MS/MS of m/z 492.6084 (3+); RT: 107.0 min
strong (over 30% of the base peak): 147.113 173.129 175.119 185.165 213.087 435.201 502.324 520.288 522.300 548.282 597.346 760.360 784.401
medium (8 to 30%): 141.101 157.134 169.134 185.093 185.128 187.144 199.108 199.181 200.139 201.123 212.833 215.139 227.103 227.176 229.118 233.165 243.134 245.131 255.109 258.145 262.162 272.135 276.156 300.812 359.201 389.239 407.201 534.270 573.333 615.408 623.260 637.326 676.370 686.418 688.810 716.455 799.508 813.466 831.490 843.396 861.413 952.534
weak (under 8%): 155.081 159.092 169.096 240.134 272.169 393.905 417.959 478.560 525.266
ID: DRYLPDTLLLEK
Confidence in the match: almost certain
Modifications: none
Calculated mass: 1474.8031 Da
Precursor error: +0.2 ppm
Matched intensity: 35%
Backbone bonds with an ion: 10 of 11
Species: Rattus norvegicus
Residues the ladder does not order: D1-R2
Identified fragments:
- 147.113: y1
- 255.109: b2-NH3
- 258.145: y2-H2O
- 272.135: b2
- 276.156: y2
- 389.239: y3
- 407.201: a3
- 435.201: b3
- 502.324: y4
- 520.288: a4
- 548.282: b4
- 615.408: y5
- 716.455: y6
- 760.360: b6
- 813.466: y7-H2O
- 831.490: y7
- 843.396: b7-H2O
- 861.413: b7

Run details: Sample source (organism): Rattus norvegicus. Recorded for this sample: strain: Sprague-Dawley; material: liver; treatment: none (standard diet alone); dose: 0 mg/kg body weight; medium: standard diet; time: 12 weeks. Digest: trypsin. Note that the data were acquired on Q Exactive with HCD fragmentation.